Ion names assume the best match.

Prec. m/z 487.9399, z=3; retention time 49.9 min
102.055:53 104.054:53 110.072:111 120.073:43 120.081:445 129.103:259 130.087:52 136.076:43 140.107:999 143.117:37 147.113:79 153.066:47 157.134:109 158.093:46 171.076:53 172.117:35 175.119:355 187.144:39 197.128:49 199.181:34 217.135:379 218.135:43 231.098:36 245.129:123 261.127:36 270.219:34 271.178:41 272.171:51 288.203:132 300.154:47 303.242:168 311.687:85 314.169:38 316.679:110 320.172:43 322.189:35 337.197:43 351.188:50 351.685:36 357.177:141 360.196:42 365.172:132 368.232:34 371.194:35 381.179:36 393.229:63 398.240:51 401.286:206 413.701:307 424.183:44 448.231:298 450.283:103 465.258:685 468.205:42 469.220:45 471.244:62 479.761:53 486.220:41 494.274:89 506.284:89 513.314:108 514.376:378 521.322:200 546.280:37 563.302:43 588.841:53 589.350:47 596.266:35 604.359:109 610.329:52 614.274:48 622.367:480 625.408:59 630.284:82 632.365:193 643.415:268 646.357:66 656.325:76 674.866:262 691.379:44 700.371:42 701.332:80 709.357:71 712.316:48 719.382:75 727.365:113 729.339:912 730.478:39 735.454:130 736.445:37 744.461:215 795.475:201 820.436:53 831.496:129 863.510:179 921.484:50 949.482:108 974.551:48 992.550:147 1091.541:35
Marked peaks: 147.113: y1, 450.283: y3, 521.322: y4, 622.367: y5, 311.687: y5++, 735.454: y6, 368.232: y6++, 863.510: y8, 992.550: y9, 588.841: y10++, 646.357: y11++, 674.866: y12++, 300.154: b5++, 656.325: b6, 727.365: b7, 129.103: y1-H2O, 130.087: y1-NH3, 217.135: y3-NH3++, 604.359: y5-H2O, 974.551: y9-H2O, 709.357: b7-H2O, 143.117: a2, 357.177: int. GDK(+56.03), 371.194: int. K(+56.03)EG, 486.220: int. GDK(+56.03)E, 102.055: Imm-E, 120.081: Imm-F
Proposed sequence: IGDK(+56.03)EGALTAFRK (very likely)
Mods: propionylation on K4
Calculated monoisotopic mass: 1460.7987 Da
Error: -0.6 ppm
Share of listed intensity explained: 30%
Bond coverage: 11 of 12
Protein: 26S proteasome non-ATPase regulatory subunit 6 (PSMD6, Q15008)
Residues: 114-126
Residues whose order the peaks leave open: F11-R12

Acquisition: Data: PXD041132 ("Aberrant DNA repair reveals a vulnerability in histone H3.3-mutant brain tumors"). Sample species: Homo sapiens. Total extracts run on SDS-PAGE; histone and SNAP-H3.3 bands excised, propionylated, trypsin digested, C8 StageTip cleaned; C18 nanoLC 50-min gradient, Q Exactive HF DDA top10. Sample conditions: strain: U2OS; material: cells (histone gel bands from total extract). The protease here was trypsin. Note that the data were acquired on Q Exactive HF with HCD fragmentation.